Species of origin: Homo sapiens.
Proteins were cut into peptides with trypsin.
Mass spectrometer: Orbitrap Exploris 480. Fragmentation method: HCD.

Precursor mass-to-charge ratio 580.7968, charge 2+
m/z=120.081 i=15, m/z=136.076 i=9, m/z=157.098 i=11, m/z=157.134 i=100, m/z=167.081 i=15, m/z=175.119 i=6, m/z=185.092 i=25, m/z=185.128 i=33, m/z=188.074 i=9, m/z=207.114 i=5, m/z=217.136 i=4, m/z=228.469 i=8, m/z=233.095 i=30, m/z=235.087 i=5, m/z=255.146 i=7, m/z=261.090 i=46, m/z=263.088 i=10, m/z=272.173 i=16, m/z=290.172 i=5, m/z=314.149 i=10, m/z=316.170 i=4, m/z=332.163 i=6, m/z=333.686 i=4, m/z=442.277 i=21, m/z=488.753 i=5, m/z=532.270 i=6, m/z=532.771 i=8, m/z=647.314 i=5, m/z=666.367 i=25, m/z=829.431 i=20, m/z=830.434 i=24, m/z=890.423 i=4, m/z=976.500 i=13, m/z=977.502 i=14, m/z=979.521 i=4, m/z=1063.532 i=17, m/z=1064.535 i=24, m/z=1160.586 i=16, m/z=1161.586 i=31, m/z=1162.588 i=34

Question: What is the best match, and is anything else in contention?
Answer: PSFYSHGLPR [99%]

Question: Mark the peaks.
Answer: 120.081 = immonium F; 136.076 = immonium Y; 157.098 = a2; 167.081 = b2-18; 175.119 = y1; 185.092 = b2; 255.146 = y2-17; 272.173 = y2; 290.172 = y5(2+); 314.149 = b3-18; 332.163 = b3; 333.686 = y6(2+); 442.277 = y4; 488.753 = y8(2+); 532.270 = y9(2+); 666.367 = y6; 829.431 = y7; 976.500 = y8; 977.502 = y8 iso1; 1063.532 = y9; 1160.586 = parent

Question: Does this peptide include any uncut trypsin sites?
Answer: None present.

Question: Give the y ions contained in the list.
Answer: y1, y2, y4, y5, y6, y7, y8 and y9.

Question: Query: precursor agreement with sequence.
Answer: +1.4 ppm, based on a calculated m/z of 580.7960.

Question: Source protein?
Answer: Double-stranded RNA-specific adenosine deaminase (ADAR, P55265), residues 480 to 489.